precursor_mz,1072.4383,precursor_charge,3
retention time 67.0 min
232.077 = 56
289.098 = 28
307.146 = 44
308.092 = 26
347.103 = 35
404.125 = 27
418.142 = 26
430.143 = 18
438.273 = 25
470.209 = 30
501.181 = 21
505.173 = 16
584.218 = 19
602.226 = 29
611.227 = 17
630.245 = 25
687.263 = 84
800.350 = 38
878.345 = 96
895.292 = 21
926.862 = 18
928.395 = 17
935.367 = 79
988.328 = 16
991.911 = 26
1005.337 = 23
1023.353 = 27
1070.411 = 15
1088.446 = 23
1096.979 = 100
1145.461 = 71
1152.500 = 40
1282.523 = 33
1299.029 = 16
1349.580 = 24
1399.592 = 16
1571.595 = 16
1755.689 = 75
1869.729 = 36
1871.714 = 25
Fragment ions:
| m/z | ion |
|---|---|
| 1096.98 | y18++ |
| 878.35 | y14++ |
| 687.26 | y5 |
| 935.37 | y15++ |
| 1755.69 | y14 |
| 1145.46 | y9 |
| 232.08 | b2 |
| 307.15 | y2 |
| 1152.50 | y19-NH3++ |
| 800.35 | y6 |
| 1869.73 | y15 |
| 347.10 | internal-C(+57.02)GE |
| 1282.52 | y10 |
| 470.21 | y3 |
| 602.23 | b6-H2O |
| 289.10 | b3 |
| 1023.35 | b9 |
| 404.13 | internal-C(+57.02)DQ |
| 418.14 | b4 |
| 991.91 | y16++ |
| 630.25 | y4 |
| 438.27 | internal-PIIN |
| 1088.45 | y8 |
| 1005.34 | b9-H2O |
| 501.18 | b5-H2O |
| 895.29 | b8 |
| 926.86 | y15-NH3++ |
| 611.23 | internal-PSC(+57.02)EH |
| 928.40 | y7 |
| 1399.59 | y23++ |
| 505.17 | internal-TC(+57.02)DQ |
| 1571.60 | y12 |
Putative peptide: AC(+57.02)GETTC(+57.02)DQPIINPSC(+57.02)EHGC(+57.02)QLGC(+57.02)YC(+57.02)K, 0.99
Modified residues: carbamidomethylation on C2, carbamidomethylation on C7, carbamidomethylation on C16, carbamidomethylation on C20, carbamidomethylation on C24 and carbamidomethylation on C26
Formula: C127H199N39O47S6
Mass error: +7.0 ppm
Bond coverage: 18 of 26
Protein match: Secreted protein, putative (8038125, B7QA05)
Location: 48-74
Neutral mass: 3214.293 Da
Order not fixed by the main ion series: A1-C2, T5-D8, P10-I11, P14-S15, C16-E17, C26-K27

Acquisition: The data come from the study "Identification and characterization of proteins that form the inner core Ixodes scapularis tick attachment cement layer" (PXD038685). Organisms in this study: Ixodes scapularis and Oryctolagus cuniculus. The study identifies proteins forming the inner core layer of Ixodes scapularis attachment cement, aiming to find targets whose disruption would prevent tick feeding. Cement was isolated by laser-capture microdissection from cryosections of rabbit skin biopsies at sites where adult female ticks had been attached for 6 h or 24 h, and proteins were identified by LC-MS/MS, with unfed tick mouthparts used for comparison. Sample conditions: extract: urea protein extract, trypsin digest. Digestion enzyme: trypsin. Acquisition was done on Q Exactive HF.